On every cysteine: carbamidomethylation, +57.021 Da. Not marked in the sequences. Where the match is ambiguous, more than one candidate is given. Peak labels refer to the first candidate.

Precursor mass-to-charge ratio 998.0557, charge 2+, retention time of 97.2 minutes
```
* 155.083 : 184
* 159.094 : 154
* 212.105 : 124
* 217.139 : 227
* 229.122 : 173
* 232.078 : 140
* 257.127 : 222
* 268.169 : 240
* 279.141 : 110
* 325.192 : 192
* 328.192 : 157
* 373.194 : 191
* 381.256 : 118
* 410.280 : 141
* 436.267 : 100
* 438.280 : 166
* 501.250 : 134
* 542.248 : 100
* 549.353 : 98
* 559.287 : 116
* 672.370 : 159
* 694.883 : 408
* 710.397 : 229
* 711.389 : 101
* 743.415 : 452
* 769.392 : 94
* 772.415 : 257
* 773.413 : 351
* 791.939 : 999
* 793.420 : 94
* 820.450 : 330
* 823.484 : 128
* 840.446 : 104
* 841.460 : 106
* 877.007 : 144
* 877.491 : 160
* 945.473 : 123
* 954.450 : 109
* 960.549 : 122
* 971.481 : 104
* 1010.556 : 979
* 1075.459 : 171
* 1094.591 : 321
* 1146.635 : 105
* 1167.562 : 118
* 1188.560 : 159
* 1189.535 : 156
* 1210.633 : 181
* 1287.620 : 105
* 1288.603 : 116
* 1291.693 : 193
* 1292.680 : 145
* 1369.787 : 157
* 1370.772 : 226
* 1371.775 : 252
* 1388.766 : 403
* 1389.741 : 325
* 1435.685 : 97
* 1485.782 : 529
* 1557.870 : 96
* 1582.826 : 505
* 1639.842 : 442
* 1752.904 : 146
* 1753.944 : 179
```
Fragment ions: 769.39 is y(7) | 840.45 is y(8) | 1210.63 is y(12) | 325.19 is b(3) | 438.28 is b(4) | 672.37 is b(6) | 1146.64 is y(12)-CH4SO | 410.28 is a(4)
Leading candidate: IPNIYAIGDVVAGPM[Oxidation]LAHK (probable)
PTMs: oxidation on M15 | Error: +15.5 ppm | Matched intensity: 8% | Bonds covered: 6 of 18 | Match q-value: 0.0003 | Protein: Dihydrolipoyl dehydrogenase, mitochondrial (DLD, P09622) | Position in protein: 347-365 | Taxon: Homo sapiens | Observed mass: 1994.097 Da | Order not fixed by the main ion series: I1-N3, Y5-A6, G8-V11, G13-K19

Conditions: Taxon: Homo sapiens. Conditions of this sample: strain: HK-2; material: cells; treatment: sodium oxalate. Proteins were proteolysed with trypsin. These are HCD spectra acquired on Q Exactive.